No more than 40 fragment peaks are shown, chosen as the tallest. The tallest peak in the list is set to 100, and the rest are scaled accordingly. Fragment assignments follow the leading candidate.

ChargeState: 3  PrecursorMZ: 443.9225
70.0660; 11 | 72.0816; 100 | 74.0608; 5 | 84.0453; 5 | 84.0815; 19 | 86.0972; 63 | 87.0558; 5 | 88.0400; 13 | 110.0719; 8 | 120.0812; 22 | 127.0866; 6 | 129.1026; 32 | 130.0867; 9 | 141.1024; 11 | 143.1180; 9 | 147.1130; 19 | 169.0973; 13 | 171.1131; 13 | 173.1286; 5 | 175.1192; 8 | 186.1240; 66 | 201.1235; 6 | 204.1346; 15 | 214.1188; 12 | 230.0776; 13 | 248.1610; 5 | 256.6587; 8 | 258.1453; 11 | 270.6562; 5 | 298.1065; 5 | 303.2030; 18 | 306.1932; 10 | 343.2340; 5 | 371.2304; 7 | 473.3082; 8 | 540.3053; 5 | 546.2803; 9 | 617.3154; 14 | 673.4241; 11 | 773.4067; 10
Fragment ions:
- y1 +K, 147.1130
- y1(2+), 74.0608
- y2 +T, 248.1610
- b4, 540.3053
- b4(2+), 270.6562
- y1-18, 129.1026
- y1-17, 130.0867
- internal GVG, 214.1188
- imm. V, 72.0816
- imm. K-17, 84.0815
- imm. H, 110.0719
- imm. F, 120.0812
First choice: HRVFVVGVGMTK [90%]
Modifications: none | Elemental formula: C60H100N18O14S | Matched intensity: 39% | Cleavages seen: 3 of 11 | From protein: Sterol carrier protein 2 (SCP2, A0ABI7ZBT2) | Order taken from the database: H1-F4, V5-M10

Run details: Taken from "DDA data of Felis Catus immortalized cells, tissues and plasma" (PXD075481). The sample is from Felis catus. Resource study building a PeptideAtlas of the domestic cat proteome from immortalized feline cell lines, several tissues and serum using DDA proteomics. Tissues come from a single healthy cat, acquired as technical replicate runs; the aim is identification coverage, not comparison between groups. Sample conditions: material: brain tissue; health: healthy. Enzyme: trypsin. Note that the data were acquired on Q Exactive HF with HCD fragmentation.